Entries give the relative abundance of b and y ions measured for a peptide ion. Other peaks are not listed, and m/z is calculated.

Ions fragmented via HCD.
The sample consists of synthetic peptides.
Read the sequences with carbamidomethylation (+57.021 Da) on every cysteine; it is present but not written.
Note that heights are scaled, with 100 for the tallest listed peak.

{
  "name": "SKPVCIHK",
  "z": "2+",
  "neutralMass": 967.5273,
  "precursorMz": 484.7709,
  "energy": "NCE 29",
  "moz": [753.408,377.207,216.134,147.113,284.172,656.355,441.255,313.187,397.256,822.429],
  "relInt": [100.0,28.1,27.1,12.1,6.4,4.8,2.4,1.6,1.1,0.9],
  "annotation": ["y6","y6^2","b2","y1","y2","y5","y7^2","b3","y3","b7"]
}

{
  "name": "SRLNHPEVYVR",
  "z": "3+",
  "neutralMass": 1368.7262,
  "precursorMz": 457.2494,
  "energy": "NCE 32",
  "moz": [608.326,536.319,665.362,381.711,762.414,471.267,437.251,175.119,417.714,304.667,467.249,274.187,244.140,548.780,450.240,563.804,353.193,357.224,834.422,507.262,641.854,933.490,1096.553,268.663],
  "relInt": [100.0,94.1,85.9,83.4,65.7,63.3,31.6,23.2,17.0,13.7,10.9,5.0,4.0,3.9,2.7,2.0,2.0,1.7,1.1,1.1,0.5,0.5,0.5,0.4],
  "annotation": ["b5","y4","y5","y6^2","y6","b4","y3","y1","b7^2","b5^2","b8^2","y2","b2","b9^2","y7^2","y9^2","b6^2","b3","b7","y8^2","y10^2","b8","b9","y4^2"]
}

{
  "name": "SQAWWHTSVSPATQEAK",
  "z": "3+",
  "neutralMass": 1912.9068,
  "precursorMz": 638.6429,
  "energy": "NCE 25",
  "moz": [849.915,744.389,216.098,372.698,831.421,814.397,721.357,628.318,287.135,416.214,1118.569,1017.521,576.299,930.489,647.336,984.432,1170.533,1083.501,585.770,492.720,1255.628,218.150,147.113,884.408,542.254,897.400],
  "relInt": [100.0,36.9,32.6,28.1,21.3,20.6,15.0,14.0,11.2,10.7,7.8,7.1,5.1,4.9,4.7,4.0,3.9,3.6,2.8,2.7,2.7,2.7,2.1,1.0,0.8,0.8],
  "annotation": ["y15^2","y7","b2","y7^2","y8","y14^2","y13^2","y12^2","b3","y8^2","y11","y10","y5","y9","y6","b8","b10","b9","b10^2","b8^2","y12","y2","y1","b16^2","b9^2","b7"]
}

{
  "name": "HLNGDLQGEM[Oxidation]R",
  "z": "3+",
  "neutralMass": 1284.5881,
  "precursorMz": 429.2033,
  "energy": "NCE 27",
  "moz": [537.242,508.218,251.150,650.326,636.277,322.154,422.215,175.119,556.245,451.197,269.124,254.613,365.193,418.206,318.642,325.666],
  "relInt": [100.0,57.2,24.6,22.9,13.5,11.3,10.8,8.1,5.0,4.6,4.4,3.6,2.6,2.1,1.7,1.4],
  "annotation": ["b5","y4","b2","b6","y5","y2","b4","y1","b10^2","y3","b5^2","y4^2","b3","b8^2","y5^2","b6^2"]
}

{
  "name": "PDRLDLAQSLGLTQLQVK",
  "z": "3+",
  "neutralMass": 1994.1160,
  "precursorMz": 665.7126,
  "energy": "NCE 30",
  "moz": [886.536,716.430,781.420,455.243,498.759,147.113,909.479,1086.652,710.383,996.511,487.324,829.514,615.382,597.299,583.812,999.620,1166.616,391.214,374.240,355.695,246.181,244.166,1109.595,482.272,213.087,369.188,643.377,500.314],
  "relInt": [100.0,49.9,44.0,29.2,27.6,22.5,21.2,20.1,19.4,19.3,17.8,16.9,16.9,16.3,14.1,12.8,11.8,10.1,9.8,9.3,8.5,6.8,6.8,5.3,4.7,4.1,4.0,3.4],
  "annotation": ["y8","y6","b7","b8^2","b9^2","y1","b8","y10","b6","b9","y4","y7","y5","b5","b11^2","y9","b11","b7^2","y3","b6^2","y2","y4^2","b10","b4","b2","b3","y12^2","y9^2"]
}

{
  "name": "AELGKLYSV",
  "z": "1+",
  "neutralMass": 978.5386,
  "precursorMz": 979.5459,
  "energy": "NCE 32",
  "moz": [612.372,775.435,201.087,499.287,371.193,314.171,666.382,862.467,609.361,779.466,481.266,205.118,368.182],
  "relInt": [100.0,37.2,32.9,31.1,23.2,20.7,12.2,11.4,11.0,8.5,7.4,2.4,2.2],
  "annotation": ["b6","b7","b2","b5","b4","b3","y6","b8","y5","y7","y4","y2","y3"]
}

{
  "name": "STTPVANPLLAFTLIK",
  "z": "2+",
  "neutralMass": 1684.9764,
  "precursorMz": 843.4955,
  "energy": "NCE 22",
  "moz": [698.932,749.456,1015.655,1129.698,1396.856,486.256,557.293,1200.735,671.336,474.329,692.434,147.113],
  "relInt": [100.0,31.9,27.7,13.3,13.2,8.4,8.2,7.6,6.1,5.6,4.6,4.6],
  "annotation": ["y13^2","y14^2","y9","y10","y13","b5","b6","y11","b7","y4","y6","y1"]
}

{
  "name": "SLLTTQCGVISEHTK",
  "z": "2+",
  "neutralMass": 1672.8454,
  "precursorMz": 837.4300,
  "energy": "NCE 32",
  "moz": [201.123,1030.499,601.294,1259.605,1360.653,870.468,714.378,385.219,314.207,1158.557,415.255,737.372,680.830,630.306,514.262,248.160,1473.737,579.782,813.446,147.113,960.482,861.413,515.753,516.303,804.392],
  "relInt": [100.0,83.1,71.8,70.5,61.4,59.4,51.2,42.3,38.2,27.4,25.3,19.9,18.4,17.0,14.2,13.2,11.9,8.2,7.9,7.0,3.7,3.3,3.2,2.4,2.3],
  "annotation": ["b2","y9","y5","y11","y12","y8","y6","y3","b3","y10","b4","y13^2","y12^2","y11^2","y4","y2","y13","y10^2","y7","y1","b9","b8","y9^2","b5","b7"]
}